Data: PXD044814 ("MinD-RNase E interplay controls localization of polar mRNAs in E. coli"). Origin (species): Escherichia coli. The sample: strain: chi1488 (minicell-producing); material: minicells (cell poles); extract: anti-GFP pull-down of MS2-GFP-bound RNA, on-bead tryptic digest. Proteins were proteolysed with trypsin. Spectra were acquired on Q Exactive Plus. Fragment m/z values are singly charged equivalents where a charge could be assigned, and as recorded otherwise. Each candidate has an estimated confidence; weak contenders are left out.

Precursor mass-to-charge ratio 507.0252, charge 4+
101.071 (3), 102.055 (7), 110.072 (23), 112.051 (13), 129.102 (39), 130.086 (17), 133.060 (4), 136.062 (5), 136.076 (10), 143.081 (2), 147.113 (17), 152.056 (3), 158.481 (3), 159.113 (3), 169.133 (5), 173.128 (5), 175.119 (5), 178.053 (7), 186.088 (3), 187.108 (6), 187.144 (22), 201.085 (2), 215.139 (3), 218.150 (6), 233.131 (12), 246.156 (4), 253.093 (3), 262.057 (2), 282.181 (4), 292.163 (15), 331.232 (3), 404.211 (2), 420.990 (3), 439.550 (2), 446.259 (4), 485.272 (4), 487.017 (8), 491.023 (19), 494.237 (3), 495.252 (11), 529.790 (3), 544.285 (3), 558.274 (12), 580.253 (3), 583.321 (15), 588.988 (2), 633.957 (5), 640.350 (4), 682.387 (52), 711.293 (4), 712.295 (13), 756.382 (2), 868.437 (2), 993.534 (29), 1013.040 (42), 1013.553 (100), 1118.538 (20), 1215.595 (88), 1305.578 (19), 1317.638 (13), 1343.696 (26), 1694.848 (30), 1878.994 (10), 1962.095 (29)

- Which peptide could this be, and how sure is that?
  M(+15.99)IQKQLGKDVADVHDIAK (prob. 0.99)

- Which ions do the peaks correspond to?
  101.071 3 immonium Q
102.055 7 none
110.072 23 immonium H
112.051 13 none
129.102 39 y1-H2O
130.086 17 y1-NH3
133.060 4 none
136.062 5 none
136.076 10 none
143.081 2 none
147.113 17 y1
152.056 3 none
158.481 3 none
159.113 3 none
169.133 5 none
173.128 5 none
175.119 5 none
178.053 7 none
186.088 3 none
187.108 6 none
187.144 22 none
201.085 2 none
215.139 3 none
218.150 6 y2
233.131 12 a2
246.156 4 none
253.093 3 none
262.057 2 none
282.181 4 none
292.163 15 y5++
331.232 3 y3
404.211 2 none
420.990 3 none
439.550 2 none
446.259 4 y4
485.272 4 none
487.017 8 none
491.023 19 parent-CH4SO++++
494.237 3 none
495.252 11 none
529.790 3 b9++
544.285 3 none
558.274 12 none
580.253 3 none
583.321 15 y5
588.988 2 y16+++
633.957 5 none
640.350 4 none
682.387 52 y6
711.293 4 none
712.295 13 none
756.382 2 none
868.437 2 none
993.534 29 none
1013.040 42 parent++
1013.553 100 none
1118.538 20 none
1215.595 88 none
1305.578 19 none
1317.638 13 none
1343.696 26 b12
1694.848 30 b15
1878.994 10 b17
1962.095 29 none

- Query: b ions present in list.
  b9, b12, b15 and b17.